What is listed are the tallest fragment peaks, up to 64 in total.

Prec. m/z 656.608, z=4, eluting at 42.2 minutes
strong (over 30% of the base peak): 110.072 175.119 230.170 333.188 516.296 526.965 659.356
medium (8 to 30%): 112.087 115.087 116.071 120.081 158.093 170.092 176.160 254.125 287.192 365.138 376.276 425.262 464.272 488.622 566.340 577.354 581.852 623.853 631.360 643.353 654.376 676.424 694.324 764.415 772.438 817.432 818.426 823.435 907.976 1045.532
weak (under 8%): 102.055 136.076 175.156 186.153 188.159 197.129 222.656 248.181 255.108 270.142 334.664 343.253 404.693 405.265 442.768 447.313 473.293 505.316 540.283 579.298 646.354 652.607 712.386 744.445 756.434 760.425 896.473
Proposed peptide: (+229.16)-GTQE(+14.02)ITGDDRFELIK(+229.16)DGTR
Chance of being right: 90%
PTMs: a TMT 6/10/11-plex tag on the N-terminus, methylation on E4 and a TMT 6/10/11-plex tag on K15; Molecular formula: C107[13C]8H189N29[15N]2O38; Calculated monoisotopic mass: 2622.4019 Da; Share of listed intensity explained: 55%; Cleavages seen: 9 of 18; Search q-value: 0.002; Neutral mass: 2622.403 Da
Ion assignments:
| m/z | ion |
|---|---|
| 102.06 | immonium E |
| 112.09 | immonium R-NH3 |
| 120.08 | immonium F |
| 158.09 | y1-NH3 |
| 175.12 | y1 |
| 230.17 | intact tag |
| 287.19 | b1 |
| 333.19 | y3 |
| 473.29 | int(K(+229.16)D) |
| 488.62 | y10+++ |
| 516.30 | b3 |
| 526.97 | y11+++ |
| 631.36 | a4 |
| 654.38 | y9++ |
| 659.36 | b4 |
| 744.45 | a5 |
| 764.42 | b16+++ |
| 772.44 | b5 |
| 1045.53 | b8 |

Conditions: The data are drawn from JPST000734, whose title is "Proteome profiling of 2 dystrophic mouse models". The sample was prepared from Mus musculus. The sample: strain: C57BL/6 background; material: tibialis anterior muscle; health: mixed: healthy and Duchenne muscular dystrophy models; multiplexed genotypes: wild type, mdx, mdx52 (3 mice each); fraction: IEF fraction 59. For digestion, trypsin was used. Instrument = Q Exactive; fragmentation = HCD.